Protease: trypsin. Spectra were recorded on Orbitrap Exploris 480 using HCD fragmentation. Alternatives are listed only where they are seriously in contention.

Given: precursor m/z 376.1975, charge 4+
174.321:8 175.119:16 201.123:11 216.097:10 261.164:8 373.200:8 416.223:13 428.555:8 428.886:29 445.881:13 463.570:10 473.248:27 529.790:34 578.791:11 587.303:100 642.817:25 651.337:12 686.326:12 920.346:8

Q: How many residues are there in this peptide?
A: 12 residues long.

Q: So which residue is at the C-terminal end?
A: Arginine, written R.

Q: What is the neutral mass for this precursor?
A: 1500.761 Da, calculated as (m/z − 1.00728) × 4.

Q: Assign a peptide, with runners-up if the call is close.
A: LSQDINKNEERR (99%)

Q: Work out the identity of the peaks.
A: {"y1": 175.119, "b2": 201.123, "SQ internal": 216.097, "y6^2": 416.223, "y11^3": 463.570, "y7^2": 473.248, "y8^2": 529.790, "y9-NH3^2": 578.791, "y9^2": 587.303, "y10-NH3^2": 642.817, "y10^2": 651.337, "y5-NH3": 686.326}

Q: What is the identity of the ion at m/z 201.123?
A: What appears at m/z 201.123 is b2, namely the first 2 residues (LS), charge 1+.